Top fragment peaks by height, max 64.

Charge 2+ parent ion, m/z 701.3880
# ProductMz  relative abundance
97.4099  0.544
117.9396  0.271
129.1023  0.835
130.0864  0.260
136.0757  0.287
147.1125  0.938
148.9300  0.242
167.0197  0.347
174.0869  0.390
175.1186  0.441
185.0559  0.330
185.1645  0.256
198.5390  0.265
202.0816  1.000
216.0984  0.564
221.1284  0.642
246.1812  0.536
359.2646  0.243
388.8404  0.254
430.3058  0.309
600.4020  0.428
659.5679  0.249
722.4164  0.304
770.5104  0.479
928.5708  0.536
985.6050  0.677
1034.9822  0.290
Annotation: 129.10 (y1-H2O); 130.09 (y1-NH3); 147.11 (y1); 174.09 (a2); 185.06 (b2-NH3); 202.08 (b2); 216.10 (internal-NT); 246.18 (y2); 359.26 (y3); 430.31 (y4); 600.40 (y6); 770.51 (y8); 928.57 (y10); 985.61 (y11)
Call: NSNTGGTGLGLAIVK
How sure: very strong
PTMs: none
Chemical formula: C59H104N18O21
Calculated monoisotopic mass: 1400.7623 Da
Bond coverage: 9 of 14
Precursor neutral mass: 1400.761 Da

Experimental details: Peptides were produced with trypsin as the protease. Instrument: Q Exactive; fragmentation: HCD.